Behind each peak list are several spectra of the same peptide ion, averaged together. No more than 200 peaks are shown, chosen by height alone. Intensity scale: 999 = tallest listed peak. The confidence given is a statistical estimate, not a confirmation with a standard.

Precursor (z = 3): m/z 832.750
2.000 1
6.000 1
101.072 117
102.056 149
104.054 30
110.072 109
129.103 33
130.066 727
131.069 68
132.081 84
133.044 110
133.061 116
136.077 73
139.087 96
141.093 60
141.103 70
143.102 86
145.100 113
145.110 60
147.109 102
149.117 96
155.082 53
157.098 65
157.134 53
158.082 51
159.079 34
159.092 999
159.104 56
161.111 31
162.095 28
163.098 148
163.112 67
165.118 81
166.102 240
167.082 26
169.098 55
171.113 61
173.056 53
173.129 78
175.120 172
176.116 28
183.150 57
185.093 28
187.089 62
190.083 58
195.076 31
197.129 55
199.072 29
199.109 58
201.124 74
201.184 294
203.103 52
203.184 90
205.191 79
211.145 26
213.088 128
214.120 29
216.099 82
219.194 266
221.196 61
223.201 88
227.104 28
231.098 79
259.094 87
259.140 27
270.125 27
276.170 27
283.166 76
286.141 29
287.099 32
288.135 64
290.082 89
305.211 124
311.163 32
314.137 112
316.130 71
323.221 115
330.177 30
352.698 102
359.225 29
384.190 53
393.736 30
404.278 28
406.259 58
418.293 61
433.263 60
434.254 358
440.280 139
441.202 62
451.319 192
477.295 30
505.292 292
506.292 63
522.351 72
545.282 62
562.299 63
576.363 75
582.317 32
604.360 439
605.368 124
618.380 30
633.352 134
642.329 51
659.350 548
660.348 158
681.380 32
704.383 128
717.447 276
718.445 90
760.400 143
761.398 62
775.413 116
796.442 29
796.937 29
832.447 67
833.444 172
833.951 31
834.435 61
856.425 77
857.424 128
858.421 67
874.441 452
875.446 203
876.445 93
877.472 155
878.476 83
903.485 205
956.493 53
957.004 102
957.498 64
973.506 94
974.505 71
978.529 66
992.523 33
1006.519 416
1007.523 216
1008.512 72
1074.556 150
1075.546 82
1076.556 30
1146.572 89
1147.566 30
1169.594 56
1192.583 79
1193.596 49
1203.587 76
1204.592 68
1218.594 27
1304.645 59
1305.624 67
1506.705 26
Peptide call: (+304.21)-EAVLC(+57.02)EWTETVNTPSAQTR
Confidence in the match: confident, 99%
Modified residues: an iTRAQ 8-plex tag on the N-terminus and carbamidomethylation on C5
Intensity explained: 55%
Protein match: Nitrite reductase (NADH) large subunit (nirB, P08201)
Organism: Escherichia coli
Stretches of unproven order: S15-Q17
Fragment assignments:
101.072  imm Q
102.056  imm E
133.044  imm C(cam)
157.098  int. PS-CO
159.079  int. SA
159.092  imm W
167.082  int. PS-H2O
171.113  int. AV
173.129  int. TV-CO
175.120  y1
185.093  int. PS
199.109  int. TP
201.124  int. TV
203.103  int. TE-CO
213.088  int. TE-H2O
214.120  int. VN
216.099  int. NT
231.098  int. TE
259.140  y2-NH3
270.125  int. WT-H2O
276.170  y2
286.141  int. TPS
288.135  int. WT
290.082  int. C(+57.02)E
305.211  whole tag
316.130  int. EW
330.177  y6++
384.190  int. PSAQ
406.259  a1
434.254  b1
477.295  a2
505.292  b2
506.292  b2 isotope
562.299  y5
576.363  a3
604.360  b3
605.368  b3 isotope
642.329  y6-NH3
659.350  y6
660.348  y6 isotope
717.447  b4
718.445  b4 isotope
760.400  y7
761.398  y7 isotope
856.425  y8-H2O
857.424  y8-NH3
858.421  y8-NH3 isotope
874.441  y8
875.446  y8 isotope
876.445  y8 2nd isotope
877.472  b5
878.476  b5 isotope
956.493  y9-NH3
973.506  y9
974.505  y9 isotope
978.529  a6
1006.519  b6
1007.523  b6 isotope
1008.512  b6 2nd isotope
1074.556  y10
1075.546  y10 isotope
1076.556  y10 2nd isotope
1192.583  b7
1193.596  b7 isotope
1203.587  y11
1204.592  y11 isotope
1304.645  y12

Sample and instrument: The origin of the sample is Escherichia coli. Fragmentation: HCD.